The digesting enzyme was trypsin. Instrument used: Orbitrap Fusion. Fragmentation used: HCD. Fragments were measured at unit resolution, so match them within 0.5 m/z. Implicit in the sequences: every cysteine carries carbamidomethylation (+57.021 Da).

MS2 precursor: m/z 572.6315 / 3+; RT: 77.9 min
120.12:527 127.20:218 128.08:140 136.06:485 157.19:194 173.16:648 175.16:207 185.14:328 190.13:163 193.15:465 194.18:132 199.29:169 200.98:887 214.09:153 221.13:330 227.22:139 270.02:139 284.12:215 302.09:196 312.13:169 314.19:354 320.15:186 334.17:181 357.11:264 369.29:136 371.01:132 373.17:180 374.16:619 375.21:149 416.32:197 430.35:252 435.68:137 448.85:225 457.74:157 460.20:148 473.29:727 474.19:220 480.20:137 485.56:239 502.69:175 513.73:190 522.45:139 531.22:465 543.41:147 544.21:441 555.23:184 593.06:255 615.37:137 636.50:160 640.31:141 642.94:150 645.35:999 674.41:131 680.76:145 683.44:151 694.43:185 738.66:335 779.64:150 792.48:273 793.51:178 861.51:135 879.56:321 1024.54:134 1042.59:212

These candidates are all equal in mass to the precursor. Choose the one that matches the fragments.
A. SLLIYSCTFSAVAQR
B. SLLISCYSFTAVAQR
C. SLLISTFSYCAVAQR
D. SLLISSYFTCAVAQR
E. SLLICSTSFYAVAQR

Chosen: B (SLLISCYSFTAVAQR). Count of matched b and y ions: 8 for A, 11 for B, 8 for C, 7 for D and 9 for E.

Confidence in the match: 0.99
Annotated peaks:
y1: 175.16
y3: 374.16
y4: 473.29
y5: 544.21
y6: 645.35
y7: 792.48
y8: 879.56
y9: 1042.59
b2: 200.98
b3: 314.19
b6: 674.41
y1-H2O: 157.19
y3-NH3: 357.11
a2: 173.16
Imm-F: 120.12
Imm-Y: 136.06
y3 isotope: 375.21
y4 isotope: 474.19
y7 isotope: 793.51